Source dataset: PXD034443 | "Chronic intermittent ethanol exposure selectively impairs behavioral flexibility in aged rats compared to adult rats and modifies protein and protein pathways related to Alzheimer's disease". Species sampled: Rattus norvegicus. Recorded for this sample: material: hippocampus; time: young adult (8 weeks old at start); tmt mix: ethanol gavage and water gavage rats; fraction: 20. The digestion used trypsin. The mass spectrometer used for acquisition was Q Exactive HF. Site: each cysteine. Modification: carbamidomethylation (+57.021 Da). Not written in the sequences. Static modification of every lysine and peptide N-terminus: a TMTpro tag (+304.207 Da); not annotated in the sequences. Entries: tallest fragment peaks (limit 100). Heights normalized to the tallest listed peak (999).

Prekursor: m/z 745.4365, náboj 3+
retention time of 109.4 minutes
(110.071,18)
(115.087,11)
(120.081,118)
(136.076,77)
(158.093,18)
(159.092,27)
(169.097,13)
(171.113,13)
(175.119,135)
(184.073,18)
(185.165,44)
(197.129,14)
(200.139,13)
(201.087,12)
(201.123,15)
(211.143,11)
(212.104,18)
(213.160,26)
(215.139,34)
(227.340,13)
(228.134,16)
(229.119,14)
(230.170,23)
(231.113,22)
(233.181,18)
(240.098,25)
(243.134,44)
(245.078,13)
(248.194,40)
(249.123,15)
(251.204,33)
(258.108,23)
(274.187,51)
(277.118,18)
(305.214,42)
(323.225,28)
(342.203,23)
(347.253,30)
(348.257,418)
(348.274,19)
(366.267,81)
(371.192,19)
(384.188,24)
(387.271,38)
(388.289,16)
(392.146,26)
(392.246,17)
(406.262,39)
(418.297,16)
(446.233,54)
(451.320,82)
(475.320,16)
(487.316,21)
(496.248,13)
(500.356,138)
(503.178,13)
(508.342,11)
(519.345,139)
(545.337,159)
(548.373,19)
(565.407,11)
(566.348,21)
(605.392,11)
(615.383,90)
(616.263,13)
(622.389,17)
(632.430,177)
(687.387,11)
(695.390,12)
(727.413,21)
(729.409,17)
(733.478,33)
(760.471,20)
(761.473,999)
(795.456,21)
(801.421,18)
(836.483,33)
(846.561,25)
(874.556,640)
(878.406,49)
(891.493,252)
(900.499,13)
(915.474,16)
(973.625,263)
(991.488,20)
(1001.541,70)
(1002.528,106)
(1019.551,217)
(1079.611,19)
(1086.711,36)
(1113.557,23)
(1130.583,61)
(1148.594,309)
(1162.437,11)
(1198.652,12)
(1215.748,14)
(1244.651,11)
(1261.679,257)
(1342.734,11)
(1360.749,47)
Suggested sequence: TLLELVIEQFEDLLVR (high, 99%)
Modified residues: only the fixed ones
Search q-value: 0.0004
Species: Rattus norvegicus
Residues whose order the peaks leave open: F10-E11
Marked peaks: b4 at 761.473, b5 at 874.556, y9 at 1148.594, b6 at 973.625, y10 at 1261.679, y7 at 891.493, y8 at 1019.551, b3 at 632.430, b2 at 519.345, y4 at 500.356, y1 at 175.119, imm(F) at 120.081, y8-NH3 at 1002.528, y5 at 615.383, y8-H2O at 1001.541, y9-H2O at 1130.583, y2 at 274.187, y11 at 1360.749, internal LE at 243.134, internal LV-CO at 185.165, cleaved tag at 305.214, b1 at 406.262, y3 at 387.271, b7 at 1086.711, internal LE-CO at 215.139, a4 at 733.478, internal FED at 392.146, internal LV at 213.160, a5 at 846.561, internal EQ-H2O at 240.098, internal EQ at 258.108, internal ELV at 342.203, internal IEQ at 371.192, internal FE at 277.118, y1-NH3 at 158.093, internal DL-CO at 201.123, internal FE-CO at 249.123, b8 at 1215.748, internal DL at 229.119, internal ED at 245.078, y10-NH3 at 1244.651, y11-H2O at 1342.734